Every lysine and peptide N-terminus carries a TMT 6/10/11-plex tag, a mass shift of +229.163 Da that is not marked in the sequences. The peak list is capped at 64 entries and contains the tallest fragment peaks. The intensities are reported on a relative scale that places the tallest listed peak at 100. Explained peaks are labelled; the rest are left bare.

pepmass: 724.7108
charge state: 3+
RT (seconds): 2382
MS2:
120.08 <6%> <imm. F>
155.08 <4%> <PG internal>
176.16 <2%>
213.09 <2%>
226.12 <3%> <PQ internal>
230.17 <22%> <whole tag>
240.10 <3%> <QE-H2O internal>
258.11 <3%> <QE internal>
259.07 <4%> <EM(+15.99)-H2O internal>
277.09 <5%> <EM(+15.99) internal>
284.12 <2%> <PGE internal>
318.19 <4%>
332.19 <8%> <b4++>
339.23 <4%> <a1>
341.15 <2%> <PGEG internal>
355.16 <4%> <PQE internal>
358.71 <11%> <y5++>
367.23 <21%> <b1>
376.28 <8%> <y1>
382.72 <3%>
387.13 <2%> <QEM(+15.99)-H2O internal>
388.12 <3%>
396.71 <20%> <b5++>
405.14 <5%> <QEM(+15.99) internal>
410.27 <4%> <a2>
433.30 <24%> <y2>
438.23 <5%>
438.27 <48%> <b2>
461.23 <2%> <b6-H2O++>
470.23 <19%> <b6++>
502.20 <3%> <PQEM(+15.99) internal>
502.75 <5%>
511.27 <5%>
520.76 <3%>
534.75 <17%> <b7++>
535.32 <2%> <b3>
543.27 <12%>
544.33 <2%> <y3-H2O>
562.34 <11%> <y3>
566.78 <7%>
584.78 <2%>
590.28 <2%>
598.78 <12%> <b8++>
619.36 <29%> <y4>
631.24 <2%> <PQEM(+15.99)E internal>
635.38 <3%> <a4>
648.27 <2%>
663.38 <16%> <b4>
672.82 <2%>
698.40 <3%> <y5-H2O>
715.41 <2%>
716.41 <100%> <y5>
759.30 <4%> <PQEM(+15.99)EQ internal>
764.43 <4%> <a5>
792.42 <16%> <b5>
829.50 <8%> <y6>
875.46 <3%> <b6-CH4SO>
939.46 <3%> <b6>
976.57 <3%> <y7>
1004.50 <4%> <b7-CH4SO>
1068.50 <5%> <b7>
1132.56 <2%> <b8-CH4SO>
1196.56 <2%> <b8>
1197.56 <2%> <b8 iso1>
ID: HAPQEM(+15.99)EQFLPGEGK
Estimated confidence: very strong, 99%
Modified residues: oxidation on M6
Precursor mass error: +0.9 ppm
Source protein: Proton-coupled amino acid transporter-like protein pathetic (path, Q9VT04)
Protein positions: 11-25
Taxon: Drosophila melanogaster
Measured neutral mass: 2171.111 Da

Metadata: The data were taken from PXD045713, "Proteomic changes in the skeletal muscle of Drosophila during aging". The sample material stems from Drosophila melanogaster. The sample: run type: fraction series; strain: w1118; material: thorax (skeletal muscle), male; mixed conditions: age 1 week and 8 weeks; fraction: 11. Proteolytic enzyme: trypsin. Instrument: Orbitrap Fusion (fragmentation by HCD).